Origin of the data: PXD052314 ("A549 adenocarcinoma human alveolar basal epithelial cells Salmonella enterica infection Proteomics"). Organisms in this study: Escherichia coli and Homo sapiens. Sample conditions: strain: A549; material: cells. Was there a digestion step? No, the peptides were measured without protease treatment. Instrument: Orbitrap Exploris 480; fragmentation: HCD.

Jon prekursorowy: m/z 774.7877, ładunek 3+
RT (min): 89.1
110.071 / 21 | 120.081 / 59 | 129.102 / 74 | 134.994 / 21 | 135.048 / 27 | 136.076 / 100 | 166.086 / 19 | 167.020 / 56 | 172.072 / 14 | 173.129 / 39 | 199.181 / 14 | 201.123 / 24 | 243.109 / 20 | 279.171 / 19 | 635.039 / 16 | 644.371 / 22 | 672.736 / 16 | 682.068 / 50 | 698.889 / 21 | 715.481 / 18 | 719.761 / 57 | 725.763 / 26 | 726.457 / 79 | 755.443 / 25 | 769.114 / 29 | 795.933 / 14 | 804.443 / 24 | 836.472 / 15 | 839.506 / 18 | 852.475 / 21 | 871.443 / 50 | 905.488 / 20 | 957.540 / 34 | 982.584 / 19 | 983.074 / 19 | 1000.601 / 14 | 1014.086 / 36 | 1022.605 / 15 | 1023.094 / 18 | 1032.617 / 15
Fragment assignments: 120.081 Imm-F, 166.086 y1, 172.072 b2, 243.109 b3, 279.171 y2, 715.481 y6, 726.457 y12^2, 769.114 parent-17^3, 795.933 b14-17^2, 804.443 b14^2, 839.506 y14^2, 852.475 b15-17^2, 871.443 b8, 957.540 b17-17^2, 982.584 y16-17^2, 1014.086 b18-17^2, 1022.605 b18^2
Peptide call: NGAVFRPEVPLRRDLPLLLF
Posterior probability: 90%
Precursor mass error: +1.7 ppm
Cleavages seen: 7 of 19
Protein's organism: Homo sapiens
Precursor neutral mass: 2321.341 Da
Stretches of unproven order: N1-G2, V4-R6, P7-E8, V9-D14, L15-L18